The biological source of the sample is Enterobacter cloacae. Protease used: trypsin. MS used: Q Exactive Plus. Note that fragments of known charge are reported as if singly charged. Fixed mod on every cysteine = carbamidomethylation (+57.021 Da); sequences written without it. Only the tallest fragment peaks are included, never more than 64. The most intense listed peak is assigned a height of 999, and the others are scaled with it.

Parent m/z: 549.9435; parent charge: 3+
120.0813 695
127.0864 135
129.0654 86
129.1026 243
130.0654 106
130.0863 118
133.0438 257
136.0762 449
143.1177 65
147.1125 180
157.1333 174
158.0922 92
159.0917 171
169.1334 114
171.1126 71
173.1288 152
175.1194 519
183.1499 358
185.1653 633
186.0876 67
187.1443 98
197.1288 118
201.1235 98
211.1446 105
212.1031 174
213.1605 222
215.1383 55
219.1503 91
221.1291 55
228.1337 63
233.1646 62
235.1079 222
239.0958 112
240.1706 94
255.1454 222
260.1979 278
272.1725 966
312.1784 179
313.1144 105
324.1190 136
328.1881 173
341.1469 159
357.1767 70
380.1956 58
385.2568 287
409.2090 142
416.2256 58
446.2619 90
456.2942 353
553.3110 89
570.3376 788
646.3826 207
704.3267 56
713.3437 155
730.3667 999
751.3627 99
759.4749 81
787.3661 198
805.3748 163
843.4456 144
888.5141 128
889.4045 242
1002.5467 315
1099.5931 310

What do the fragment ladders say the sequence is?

With m/z 549.9435 and charge 3+, the precursor has a neutral mass of 1646.809 Da.

From the C-terminus, the y series, with water plus one proton (19.018) as its origin:
y1 175.1194: +156.1016 = R
y2 272.1725: +97.0531 = P
y3 385.2568: +113.0843 = L/I
y4 456.2942: +71.0374 = A
y5 570.3376: +114.0434 = N
y6 730.3667: +160.0291 = C(+57.02)
y7 843.4456: +113.0789 = L/I
Taking the last y ion from MH+ leaves 804.37 = a stretch that the mass alone does not identify

b series, read from the N-terminus, starting from a proton (1.007):
b2 213.1605: +212.1532 = a gap that fits L/I + V (order open)
b3 328.1881: +115.0276 = D
b 704.3267: +376.1386 = a stretch that the mass alone does not identify
b 805.3748: +101.0481 = T

The steps fix <gap 212.1532>D<gap 376.1386>TLCNALPR, where a mass stands for residues that they leave open. L stands for leucine or isoleucine, which have the same mass.

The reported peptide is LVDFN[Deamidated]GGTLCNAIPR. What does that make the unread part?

212.1532: LV, 212.152 by calculation
376.1386: FN[Deamidated]GG, 376.138 by calculation
Whole peptide: calculated 1646.809 Da, measured 1646.809.

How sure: fairly confident
Peaks accounted for: y1 at 175.1194 | y2 at 272.1725 | y3 at 385.2568 | y4 at 456.2942 | y5 at 570.3376 | y6 at 730.3667 | y7 at 843.4456 | b2 at 213.1605 | b3 at 328.1881 | b7 at 704.3267 | b8 at 805.3748 | y1-NH3 at 158.0922 | y2-NH3 at 255.1454 | y5-NH3 at 553.3110 | y6-NH3 at 713.3437 | y6-NH3 2+ at 357.1767 | b8-H2O at 787.3661 | a2 at 185.1653 | internal IP-CO at 183.1499 | internal NA at 186.0876 | internal TL-CO at 187.1443 | internal TL-H2O at 197.1288 | internal IP at 211.1446 | internal TL at 215.1383 | Imm-F at 120.0813 | Imm-C(cam) at 133.0438